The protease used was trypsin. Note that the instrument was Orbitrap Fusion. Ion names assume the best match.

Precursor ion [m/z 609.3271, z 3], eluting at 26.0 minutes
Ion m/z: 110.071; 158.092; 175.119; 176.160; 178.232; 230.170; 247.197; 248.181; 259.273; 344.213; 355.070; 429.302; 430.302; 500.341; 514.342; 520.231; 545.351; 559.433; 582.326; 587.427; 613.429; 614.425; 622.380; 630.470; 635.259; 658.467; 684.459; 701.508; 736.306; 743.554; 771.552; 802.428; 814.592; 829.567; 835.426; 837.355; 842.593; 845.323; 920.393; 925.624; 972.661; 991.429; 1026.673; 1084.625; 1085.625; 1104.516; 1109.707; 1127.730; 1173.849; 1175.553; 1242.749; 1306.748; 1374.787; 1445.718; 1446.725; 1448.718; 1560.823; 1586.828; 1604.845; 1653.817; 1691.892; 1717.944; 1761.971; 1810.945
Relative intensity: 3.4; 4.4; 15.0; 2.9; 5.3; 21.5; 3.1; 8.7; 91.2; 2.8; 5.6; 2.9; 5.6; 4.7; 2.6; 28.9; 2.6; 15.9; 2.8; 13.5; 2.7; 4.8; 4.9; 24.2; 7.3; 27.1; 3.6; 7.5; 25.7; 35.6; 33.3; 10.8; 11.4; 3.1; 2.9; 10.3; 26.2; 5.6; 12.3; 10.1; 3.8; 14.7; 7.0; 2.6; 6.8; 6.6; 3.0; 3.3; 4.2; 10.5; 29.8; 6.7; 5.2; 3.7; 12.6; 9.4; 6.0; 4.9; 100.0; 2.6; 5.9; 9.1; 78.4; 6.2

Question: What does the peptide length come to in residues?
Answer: Length: 12 residues.

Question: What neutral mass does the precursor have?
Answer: It comes to 1824.959 Da, via (m/z − 1.00728) × 3.

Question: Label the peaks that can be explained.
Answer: 175.12 y1 | 520.23 y4 | 635.26 y5 | 736.31 y6 | 837.36 y7 | 587.43 b1 | 658.47 b2 | 771.55 b3 | 842.59 b4 | 1306.75 b8 | 158.09 y1-NH3 | 920.39 y8-CH4SO | 991.43 y9-CH4SO | 1104.52 y10-CH4SO | 1175.55 y11-CH4SO | 925.62 b5-CH4SO | 1026.67 b6-CH4SO | 1242.75 b8-CH4SO | 559.43 a1 | 630.47 a2 | 743.55 a3 | 814.59 a4 | 230.17 tag ion

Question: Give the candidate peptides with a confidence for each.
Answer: (+229.16)-K(+229.16)ALAM(+15.99)TTDC(+57.02)NAR (confidence 99%)

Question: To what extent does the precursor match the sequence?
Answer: The m/z calculates to 609.3270, so the error is +0.2 ppm.

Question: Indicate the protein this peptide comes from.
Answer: Phosphoribosylformylglycinamidine synthase subunit PurL (purL, P12042), residues 456 to 467.

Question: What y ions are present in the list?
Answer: y1, y4, y5, y6 and y7.